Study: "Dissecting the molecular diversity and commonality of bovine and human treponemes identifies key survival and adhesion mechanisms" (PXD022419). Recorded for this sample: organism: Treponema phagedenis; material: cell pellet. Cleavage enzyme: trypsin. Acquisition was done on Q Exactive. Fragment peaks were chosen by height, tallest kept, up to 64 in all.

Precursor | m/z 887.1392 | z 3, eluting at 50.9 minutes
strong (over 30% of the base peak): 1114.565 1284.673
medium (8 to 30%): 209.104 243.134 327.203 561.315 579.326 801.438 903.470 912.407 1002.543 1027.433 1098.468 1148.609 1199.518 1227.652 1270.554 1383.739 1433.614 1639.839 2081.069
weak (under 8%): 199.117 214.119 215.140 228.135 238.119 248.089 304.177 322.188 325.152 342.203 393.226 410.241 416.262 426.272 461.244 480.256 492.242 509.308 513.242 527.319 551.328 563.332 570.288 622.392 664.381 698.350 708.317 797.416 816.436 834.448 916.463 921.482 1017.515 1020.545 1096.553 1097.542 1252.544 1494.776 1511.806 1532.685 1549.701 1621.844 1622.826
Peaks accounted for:
209.104: b2
228.135: internal-VQ
304.177: b3-18
322.188: b3
393.226: b4
416.262: y3
461.244: b10^2
480.256: b5
551.328: a6
561.315: b6-18
563.332: y4
570.288: internal-PSASVQ
579.326: b6
664.381: y5
801.438: y6
816.436: b9-18
834.448: b9
903.470: b10-18
916.463: y7
921.482: b10
1002.543: b11-18
1017.515: y8
1020.545: b11
1096.553: y9-18
1097.542: y9-17
1114.565: y9
1148.609: b12
1227.652: y10
1284.673: y11
1383.739: y12
1494.776: y13-17
1511.806: y13
1621.844: y14-18
1622.826: y14-17
2081.069: y19
First choice: HALASVPSASVQQVGLPTDHTFQIR (very high, 99%)
Mods: none
Explained intensity: 67%
Residues whose order the peaks leave open: H1-A2, P7-A9, Q23-R25
Probable co-eluting peptide: LEVYATADGFTDSETR/2 at m/z 887.91, with b2 243.134, b3 342.203, y4 492.242, y6 708.317, y8 912.407, y9 1027.433, y10 1098.468, y11 1199.518, y12 1270.554, y13 1433.614, y14 1532.685